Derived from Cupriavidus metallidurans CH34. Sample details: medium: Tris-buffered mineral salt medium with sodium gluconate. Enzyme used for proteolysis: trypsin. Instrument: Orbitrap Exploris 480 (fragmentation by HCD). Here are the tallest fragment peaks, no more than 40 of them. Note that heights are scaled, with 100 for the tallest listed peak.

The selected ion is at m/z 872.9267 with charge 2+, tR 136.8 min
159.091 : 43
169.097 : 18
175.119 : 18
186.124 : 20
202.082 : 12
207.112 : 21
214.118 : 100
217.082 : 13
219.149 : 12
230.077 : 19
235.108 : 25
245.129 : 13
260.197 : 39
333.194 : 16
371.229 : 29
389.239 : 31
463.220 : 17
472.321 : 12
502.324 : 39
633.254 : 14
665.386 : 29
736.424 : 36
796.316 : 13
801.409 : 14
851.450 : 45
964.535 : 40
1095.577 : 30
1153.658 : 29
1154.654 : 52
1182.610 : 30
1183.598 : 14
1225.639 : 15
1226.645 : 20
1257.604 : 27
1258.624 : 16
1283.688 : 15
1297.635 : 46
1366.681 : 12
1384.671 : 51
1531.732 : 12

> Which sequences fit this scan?
GGVFSN(+0.98)SMLDAYIELK [0.95]

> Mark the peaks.
ion	m/z
a3	186.124
int. FS-CO	207.112
b3	214.118
int. FS	235.108
int. ML	245.129
y2	260.197
y3-H2O	371.229
y3	389.239
int. LDAY	463.220
y4	502.324
b7-NH3	633.254
y5	665.386
y6	736.424
y7	851.450
y8	964.535
y9	1095.577
y10	1182.610
y11	1297.635
y12	1384.671
y13	1531.732

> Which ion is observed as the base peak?
The peak at m/z 214.118 is the ion b3, which here means the first 3 residues (GGV), charge 1+.

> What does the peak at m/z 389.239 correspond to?
m/z 389.239, ion y3, the last 3 residues (ELK), charge 1+.

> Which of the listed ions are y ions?
y2, y3, y4, y5, y6, y7, y8, y9, y10, y11, y12 and y13.

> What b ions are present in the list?
b3.